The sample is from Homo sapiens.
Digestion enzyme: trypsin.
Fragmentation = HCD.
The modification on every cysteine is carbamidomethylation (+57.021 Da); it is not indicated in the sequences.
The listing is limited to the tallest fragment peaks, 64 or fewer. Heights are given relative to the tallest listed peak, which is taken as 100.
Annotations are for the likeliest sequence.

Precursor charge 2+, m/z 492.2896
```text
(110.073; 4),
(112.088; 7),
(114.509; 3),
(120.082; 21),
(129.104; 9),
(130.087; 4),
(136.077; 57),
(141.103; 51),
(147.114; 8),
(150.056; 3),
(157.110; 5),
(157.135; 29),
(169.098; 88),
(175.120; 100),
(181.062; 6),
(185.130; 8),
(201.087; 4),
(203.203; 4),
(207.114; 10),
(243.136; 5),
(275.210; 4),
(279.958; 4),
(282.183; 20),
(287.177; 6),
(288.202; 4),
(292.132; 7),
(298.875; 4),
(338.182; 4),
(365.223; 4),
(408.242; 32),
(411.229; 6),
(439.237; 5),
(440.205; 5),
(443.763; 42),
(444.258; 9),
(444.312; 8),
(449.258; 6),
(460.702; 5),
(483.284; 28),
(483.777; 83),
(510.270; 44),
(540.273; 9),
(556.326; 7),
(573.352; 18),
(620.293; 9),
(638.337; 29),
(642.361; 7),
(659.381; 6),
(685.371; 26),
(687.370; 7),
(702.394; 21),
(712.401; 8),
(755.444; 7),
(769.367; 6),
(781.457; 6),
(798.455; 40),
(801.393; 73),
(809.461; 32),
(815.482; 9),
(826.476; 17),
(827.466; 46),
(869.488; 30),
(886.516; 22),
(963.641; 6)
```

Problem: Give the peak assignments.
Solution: 175.120 = y1 +R; 444.312 = y3 +LR; 573.352 = y4 +E; 287.177 = y4++; 702.394 = y5 +E; 815.482 = y6 +L; 408.242 = y6++; 886.516 = y7 +A; 443.763 = y7++; 169.098 = b2 +PA; 282.183 = b3 +L; 411.229 = b4 +E; 540.273 = b5 +E; 809.461 = b7 +LR; 157.110 = y1-H2O; 556.326 = y4-NH3; 685.371 = y5-NH3; 798.455 = y6-NH3; 869.488 = y7-NH3; 141.103 = a2; 483.284 = parent-H2O++; 483.777 = parent-NH3++; 157.135 = internal AL-CO; 185.130 = internal AL; 243.136 = internal LE; 112.088 = imm. R-NH3

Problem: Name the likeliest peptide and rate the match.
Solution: PALEELRR - near certain, 99%